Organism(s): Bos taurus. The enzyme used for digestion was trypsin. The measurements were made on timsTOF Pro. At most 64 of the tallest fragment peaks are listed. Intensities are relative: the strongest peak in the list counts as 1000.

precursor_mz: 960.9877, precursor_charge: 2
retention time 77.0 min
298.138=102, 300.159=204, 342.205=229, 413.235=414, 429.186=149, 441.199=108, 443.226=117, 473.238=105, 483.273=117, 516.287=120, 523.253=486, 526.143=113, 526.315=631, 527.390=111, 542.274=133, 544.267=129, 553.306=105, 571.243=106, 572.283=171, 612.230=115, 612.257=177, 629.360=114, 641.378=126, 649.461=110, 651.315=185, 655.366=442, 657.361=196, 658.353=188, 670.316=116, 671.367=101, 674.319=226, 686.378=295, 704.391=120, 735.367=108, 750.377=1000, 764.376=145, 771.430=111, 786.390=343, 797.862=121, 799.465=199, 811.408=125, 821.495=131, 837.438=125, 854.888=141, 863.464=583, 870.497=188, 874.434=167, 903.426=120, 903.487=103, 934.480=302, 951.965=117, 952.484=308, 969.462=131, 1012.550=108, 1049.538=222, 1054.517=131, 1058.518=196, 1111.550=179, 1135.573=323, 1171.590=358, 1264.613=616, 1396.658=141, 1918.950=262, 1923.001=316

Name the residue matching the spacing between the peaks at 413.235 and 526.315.
Spacing 113.080 -> leucine or isoleucine (L/I), residue mass 113.084.

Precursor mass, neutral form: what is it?
1919.961 Da, which is the difference m/z − 1.00728 multiplied by 2.

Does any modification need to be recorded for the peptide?
Yes; oxidation on M15.

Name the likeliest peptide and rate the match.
{"ALDLLMESNAIVQSM(+15.99)AAK": "high"}

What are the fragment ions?
y5 (523.253); y6 (651.315); y7 (750.377); y8 (863.464); y11 (1135.573); y12 (1264.613); y15++ (811.408); b3 (300.159); b4 (413.235); b5 (526.315); b6 (657.361); b10 (1058.518); b11 (1171.590); y7-CH4SO (686.378); y8-CH4SO (799.465); y9-CH4SO (870.497); b9-H2O (969.462); prec-NH3++ (952.484); DLLM internal (473.238)

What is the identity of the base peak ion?
The annotation at m/z 750.377 is y7, which stands for the last 7 residues (VQSMAAK), charge 1+.